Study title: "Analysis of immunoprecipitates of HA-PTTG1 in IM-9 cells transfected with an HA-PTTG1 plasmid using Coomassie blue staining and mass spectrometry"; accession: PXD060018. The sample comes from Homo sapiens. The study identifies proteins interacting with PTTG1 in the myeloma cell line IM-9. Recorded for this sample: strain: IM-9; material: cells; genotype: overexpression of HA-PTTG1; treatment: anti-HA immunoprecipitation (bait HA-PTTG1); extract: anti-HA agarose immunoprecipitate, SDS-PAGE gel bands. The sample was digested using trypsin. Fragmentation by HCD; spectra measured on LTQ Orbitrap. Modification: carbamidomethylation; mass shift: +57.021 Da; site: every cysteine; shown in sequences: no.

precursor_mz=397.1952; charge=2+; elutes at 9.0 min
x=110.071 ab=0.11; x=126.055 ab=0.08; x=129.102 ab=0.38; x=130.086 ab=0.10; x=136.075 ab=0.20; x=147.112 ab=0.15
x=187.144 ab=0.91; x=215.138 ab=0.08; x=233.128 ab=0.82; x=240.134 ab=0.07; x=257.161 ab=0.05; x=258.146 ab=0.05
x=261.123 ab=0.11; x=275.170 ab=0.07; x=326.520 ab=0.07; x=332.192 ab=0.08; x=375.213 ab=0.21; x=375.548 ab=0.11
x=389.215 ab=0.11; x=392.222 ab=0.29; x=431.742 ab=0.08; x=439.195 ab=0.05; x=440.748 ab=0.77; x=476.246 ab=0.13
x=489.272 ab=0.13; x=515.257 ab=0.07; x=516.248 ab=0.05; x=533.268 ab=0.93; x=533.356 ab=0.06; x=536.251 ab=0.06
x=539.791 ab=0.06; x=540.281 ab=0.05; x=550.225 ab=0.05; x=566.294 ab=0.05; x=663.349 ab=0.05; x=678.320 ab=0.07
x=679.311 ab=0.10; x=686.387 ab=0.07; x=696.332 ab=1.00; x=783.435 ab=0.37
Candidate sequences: {"PYGSGGQK": 0.99}
Molecular formula: C34H52N10O12 | Calculated monoisotopic mass: 792.3766 Da | Error: -1.0 ppm | Share of listed intensity explained: 54% | Backbone bonds with an ion: 7 of 7 | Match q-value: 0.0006 | Protein match: Splicing factor, proline- and glutamine-rich (SFPQ, P23246) | Protein positions: 623-630 | Organism: Homo sapiens | Observed mass: 792.376 Da
Fragment matches: 147.11 = y1, 275.17 = y2, 332.19 = y3, 389.22 = y4, 476.25 = y5, 533.27 = y6, 696.33 = y7, 261.12 = b2, 129.10 = y1-H2O, 130.09 = y1-NH3, 257.16 = y2-H2O, 258.15 = y2-NH3, 515.26 = y6-H2O, 516.25 = y6-NH3, 678.32 = y7-H2O, 679.31 = y7-NH3, 233.13 = a2, 136.08 = Imm-Y